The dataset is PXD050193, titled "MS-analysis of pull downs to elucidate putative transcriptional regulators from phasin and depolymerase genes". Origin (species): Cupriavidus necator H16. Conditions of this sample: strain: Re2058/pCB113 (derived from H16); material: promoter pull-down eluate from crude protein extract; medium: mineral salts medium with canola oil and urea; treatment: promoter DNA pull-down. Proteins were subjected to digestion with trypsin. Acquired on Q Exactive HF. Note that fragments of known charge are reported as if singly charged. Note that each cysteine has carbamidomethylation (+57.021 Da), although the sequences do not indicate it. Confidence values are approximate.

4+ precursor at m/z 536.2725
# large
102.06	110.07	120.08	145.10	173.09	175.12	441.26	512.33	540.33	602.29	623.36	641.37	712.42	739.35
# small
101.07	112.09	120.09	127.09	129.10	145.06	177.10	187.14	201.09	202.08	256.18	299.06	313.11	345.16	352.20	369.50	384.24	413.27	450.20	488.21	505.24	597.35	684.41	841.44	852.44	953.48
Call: RVQGVTAESGGFTIHPNTDR (confidence 99%)
Modifications: none
Calculated monoisotopic mass: 2141.0614 Da
Error: -0.2 ppm
Matched intensity: 89%
Cleavages seen: 12 of 19
Protein match: DUF541 domain-containing protein (H16_A2977, Q0K7G8)
Position in protein: 79-98
Taxon: Cupriavidus necator
What each peak is: 101.07: immonium Q; 102.06: immonium E; 110.07: immonium H; 112.09: immonium R-NH3; 120.08: b2-NH3²⁺; 145.06: internal SG; 145.10: internal TA-CO; 173.09: internal TA; 175.12: y1; 201.09: internal AE; 202.08: internal SGG; 256.18: b2; 352.20: internal TIH; 384.24: b3; 441.26: b4; 488.21: y4-NH3; 505.24: y4; 512.33: a5; 540.33: b5; 602.29: y5; 623.36: b6-H2O; 641.37: b6; 684.41: a7; 712.42: b7; 739.35: y6; 852.44: y7; 953.48: y8